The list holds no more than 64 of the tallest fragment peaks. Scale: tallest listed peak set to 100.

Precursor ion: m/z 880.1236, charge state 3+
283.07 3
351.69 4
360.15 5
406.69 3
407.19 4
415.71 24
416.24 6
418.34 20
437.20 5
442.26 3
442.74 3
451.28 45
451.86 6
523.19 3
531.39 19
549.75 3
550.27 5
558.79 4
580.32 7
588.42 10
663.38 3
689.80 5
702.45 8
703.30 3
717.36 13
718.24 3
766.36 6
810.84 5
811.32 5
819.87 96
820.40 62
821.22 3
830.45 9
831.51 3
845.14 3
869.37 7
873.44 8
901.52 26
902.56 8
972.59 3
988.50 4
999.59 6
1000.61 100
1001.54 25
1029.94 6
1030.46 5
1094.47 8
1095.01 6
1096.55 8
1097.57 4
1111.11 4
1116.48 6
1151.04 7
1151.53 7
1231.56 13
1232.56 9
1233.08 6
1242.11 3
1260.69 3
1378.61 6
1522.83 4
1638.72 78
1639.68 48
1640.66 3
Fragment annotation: y3 = 451.28, y4 = 580.32, y5 = 717.36, y7 = 873.44, y7^2+ = 437.20, y8 = 988.50, y9 = 1116.48, y9^2+ = 558.79, y10 = 1231.56, y11 = 1378.61, y11^2+ = 689.80, y13 = 1638.72, y13^2+ = 819.87, y14^2+ = 869.37, y19^2+ = 1111.11, b1 = 418.34, b2 = 531.39, b3 = 588.42, b4 = 702.45, b5 = 830.45, b5^2+ = 415.71, b6 = 901.52, b7 = 1000.61, b9 = 1260.69, b11 = 1522.83, b16^2+ = 1029.94, b17^2+ = 1094.47, b18^2+ = 1151.04, y13-H2O^2+ = 810.84, a7 = 972.59, b4 M+1 = 703.30, y5 M+1 = 718.24, b5 M+1 = 831.51, b6 M+1 = 902.56, b7 M+1 = 1001.54, y13 M+1 = 1639.68
Assignment: (+304.21)-LLGNQAVPYFDQDGVHEIYR - confident
Elemental formula: C114[13C]7H181N29[15N]2O35
Matched intensity: 77%
Source protein: Alpha-glucosidase (KY5_2226, A0A291Q728)
Position in protein: 239-258
Organism: Streptomyces formicae
Observed mass: 2637.349 Da

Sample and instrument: This sample is of Streptomyces formicae origin. Conditions of this sample: material: whole-cell biomass; medium: SFM agar; time: 5 days growth. Proteins were digested with trypsin. Peptides were fragmented with CID and the spectra were recorded on Orbitrap Eclipse. Fragments were measured at unit resolution, so match them within 0.5 m/z.